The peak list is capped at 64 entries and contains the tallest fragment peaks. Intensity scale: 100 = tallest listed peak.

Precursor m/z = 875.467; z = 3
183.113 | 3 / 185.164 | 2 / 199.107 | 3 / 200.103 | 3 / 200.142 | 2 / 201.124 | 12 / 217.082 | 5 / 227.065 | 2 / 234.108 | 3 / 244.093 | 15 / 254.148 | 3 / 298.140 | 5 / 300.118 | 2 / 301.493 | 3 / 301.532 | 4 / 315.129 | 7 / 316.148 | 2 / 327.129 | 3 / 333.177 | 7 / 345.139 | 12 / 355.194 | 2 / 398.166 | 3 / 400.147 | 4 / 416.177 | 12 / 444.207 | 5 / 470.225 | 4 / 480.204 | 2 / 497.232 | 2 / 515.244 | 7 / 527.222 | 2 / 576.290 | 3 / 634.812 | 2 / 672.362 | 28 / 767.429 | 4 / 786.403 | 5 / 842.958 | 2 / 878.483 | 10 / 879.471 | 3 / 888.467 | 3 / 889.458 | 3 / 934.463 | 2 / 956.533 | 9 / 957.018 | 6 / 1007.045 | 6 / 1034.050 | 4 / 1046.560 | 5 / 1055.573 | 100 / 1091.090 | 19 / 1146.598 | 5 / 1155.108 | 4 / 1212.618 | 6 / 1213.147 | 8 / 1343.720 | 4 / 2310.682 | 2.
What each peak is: {"y5": 576.290, "y8 +QLA": 888.467, "y12": 1343.720, "y12 2+": 672.362, "y14 2+ +LD": 786.403, "y15 2+ +L": 842.958, "y16 2+ +A": 878.483, "y18 2+ +GV": 956.533, "y19 2+ +T": 1007.045, "y20 2+ +P": 1055.573, "y21 2+ +A": 1091.090, "y22 2+ +Q": 1155.108, "y23 2+ +D": 1212.618, "b2 +VT": 201.124, "b3 +D": 316.148, "b4 +Q": 444.207, "b5 +A": 515.244, "y20-H2O 2+": 1046.560, "y22-NH3 2+": 1146.598, "b2-H2O": 183.113, "b3-H2O": 298.140, "b5-H2O": 497.232, "internal PT": 199.107, "internal QA": 200.103, "internal TD": 217.082, "internal DQ": 244.093, "internal DQA": 315.129, "internal TDQ-H2O": 327.129, "internal TDQ": 345.139, "internal PTGV": 355.194, "internal TDQA": 416.177}
Sequence: VTDQAPTGVALLDGRLEQLASWAGR
Match confidence: 0.99
Not ruled out: none close
Modified residues: none | Formula: C114H186N34O37 | Monoisotopic mass: 2623.3718 Da | Share of listed intensity explained: 80% | Bonds covered: 12 of 24 | Observed mass: 2623.379 Da | Stretches of unproven order: V1-T2, G8-V9, L12-D13, G14-E17, Q18-A20, S21-R25

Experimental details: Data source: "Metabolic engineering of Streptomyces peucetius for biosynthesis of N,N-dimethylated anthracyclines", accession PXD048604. The sample under study is from Streptomyces peucetius subsp. caesius. The protease here was trypsin. Instrument = Q Exactive HF; fragmentation = HCD.